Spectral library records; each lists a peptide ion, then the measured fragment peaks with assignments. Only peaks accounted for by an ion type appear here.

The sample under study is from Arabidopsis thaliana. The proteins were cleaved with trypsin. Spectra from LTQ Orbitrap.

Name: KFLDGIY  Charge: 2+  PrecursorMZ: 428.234
120.081=0.10 imm F
136.075=0.93 imm Y
182.081=1.00 y1+
248.177=0.08 a2+
276.170=0.05 b2+
286.140=0.11 internal-LDG
371.240=0.17 b3-H2O+
389.256=0.15 b3+
399.224=0.08 internal-LDGI
433.209=0.14 internal-FLDG
486.269=0.05 b4-H2O+
504.282=0.09 b4+
533.310=0.06 a5+
543.292=0.07 b5-H2O+
544.284=0.03 b5-NH3+
561.307=0.28 b5+
646.396=0.25 a6+
656.379=0.05 b6-H2O+
674.390=0.21 b6+
Reliability: 95%